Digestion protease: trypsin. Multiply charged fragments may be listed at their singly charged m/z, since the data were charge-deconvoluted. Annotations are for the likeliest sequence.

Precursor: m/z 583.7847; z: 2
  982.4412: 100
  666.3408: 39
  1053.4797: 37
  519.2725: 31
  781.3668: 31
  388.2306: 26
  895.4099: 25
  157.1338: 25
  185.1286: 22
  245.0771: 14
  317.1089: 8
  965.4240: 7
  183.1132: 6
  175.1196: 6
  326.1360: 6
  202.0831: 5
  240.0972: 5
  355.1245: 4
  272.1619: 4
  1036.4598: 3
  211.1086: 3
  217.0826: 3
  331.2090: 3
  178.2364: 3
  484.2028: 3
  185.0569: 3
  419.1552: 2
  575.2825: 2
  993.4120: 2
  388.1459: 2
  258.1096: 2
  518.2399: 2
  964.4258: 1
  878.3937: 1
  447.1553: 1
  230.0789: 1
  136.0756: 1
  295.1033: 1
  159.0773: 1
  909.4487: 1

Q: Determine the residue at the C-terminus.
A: Arginine (R)

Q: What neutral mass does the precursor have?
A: 1165.555 Da, which is the difference m/z − 1.00728 multiplied by 2.

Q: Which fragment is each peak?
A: y1 +R at 175.1196; y3 +GV at 331.2090; y4 +G at 388.2306; y5 +M at 519.2725; y6 +F at 666.3408; y7 +D at 781.3668; y8 +N at 895.4099; y9 +S at 982.4412; y10 +A at 1053.4797; b2 +LA at 185.1286; b3 +S at 272.1619; y9-H2O at 964.4258; y9-NH3 at 965.4240; y10-NH3 at 1036.4598; y10-H2O(2+) at 518.2399; b5-NH3 at 484.2028; a2 at 157.1338; internal AS at 159.0773; internal SN at 202.0831; internal ND at 230.0789; internal SND at 317.1089; internal ASND at 388.1459

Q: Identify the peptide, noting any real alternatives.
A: LASNDFMGGVR (0.99)

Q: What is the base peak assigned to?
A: The ion y9 gives the peak at m/z 982.4412; it corresponds to the last 9 residues (SNDFMGGVR), charge 1+.

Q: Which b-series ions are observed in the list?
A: b2 and b3.